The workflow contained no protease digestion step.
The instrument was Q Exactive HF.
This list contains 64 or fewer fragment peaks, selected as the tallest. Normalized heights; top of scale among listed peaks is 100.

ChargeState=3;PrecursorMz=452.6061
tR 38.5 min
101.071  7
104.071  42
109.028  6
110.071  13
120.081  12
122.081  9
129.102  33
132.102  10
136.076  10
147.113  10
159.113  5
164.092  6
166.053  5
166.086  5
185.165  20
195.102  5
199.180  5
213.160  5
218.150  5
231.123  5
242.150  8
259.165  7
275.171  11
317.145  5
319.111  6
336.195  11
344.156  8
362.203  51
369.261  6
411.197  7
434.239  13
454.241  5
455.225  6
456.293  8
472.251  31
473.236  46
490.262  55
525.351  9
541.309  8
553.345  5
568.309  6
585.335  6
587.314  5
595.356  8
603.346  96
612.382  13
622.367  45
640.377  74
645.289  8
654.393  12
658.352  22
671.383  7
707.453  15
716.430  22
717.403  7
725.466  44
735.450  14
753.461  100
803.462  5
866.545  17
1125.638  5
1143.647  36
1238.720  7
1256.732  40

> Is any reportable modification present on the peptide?
No reportable modification.

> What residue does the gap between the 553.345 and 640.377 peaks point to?
The separation is 87.032, consistent with serine (S) at residue mass 87.032.

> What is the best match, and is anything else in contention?
VIRSPSLLQSGAK
Probability: 0.99

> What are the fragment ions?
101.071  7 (Q immonium)
104.071  42 (?)
109.028  6 (?)
110.071  13 (?)
120.081  12 (?)
122.081  9 (?)
129.102  33 (y1-18)
132.102  10 (?)
136.076  10 (?)
147.113  10 (y1)
159.113  5 (?)
164.092  6 (?)
166.053  5 (?)
166.086  5 (?)
185.165  20 (a2)
195.102  5 (?)
199.180  5 (?)
213.160  5 (b2)
218.150  5 (y2)
231.123  5 (?)
242.150  8 (internal LQ)
259.165  7 (?)
275.171  11 (y3)
317.145  5 (?)
319.111  6 (?)
336.195  11 (?)
344.156  8 (internal QSGA)
362.203  51 (y4)
369.261  6 (b3)
411.197  7 (?)
434.239  13 (?)
454.241  5 (?)
455.225  6 (?)
456.293  8 (b4)
472.251  31 (y5-18)
473.236  46 (y5-17)
490.262  55 (y5)
525.351  9 (a5)
541.309  8 (?)
553.345  5 (b5)
568.309  6 (?)
585.335  6 (y6-18)
587.314  5 (?)
595.356  8 (?)
603.346  96 (y6)
612.382  13 (a6)
622.367  45 (b6-18)
640.377  74 (b6)
645.289  8 (?)
654.393  12 (?)
658.352  22 (?)
671.383  7 (?)
707.453  15 (?)
716.430  22 (y7)
717.403  7 (?)
725.466  44 (a7)
735.450  14 (b7-18)
753.461  100 (b7)
803.462  5 (y8)
866.545  17 (b8)
1125.638  5 (y11-18)
1143.647  36 (y11)
1238.720  7 (y12-18)
1256.732  40 (y12)

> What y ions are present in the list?
y1, y2, y3, y4, y5, y6, y7, y8, y11 and y12.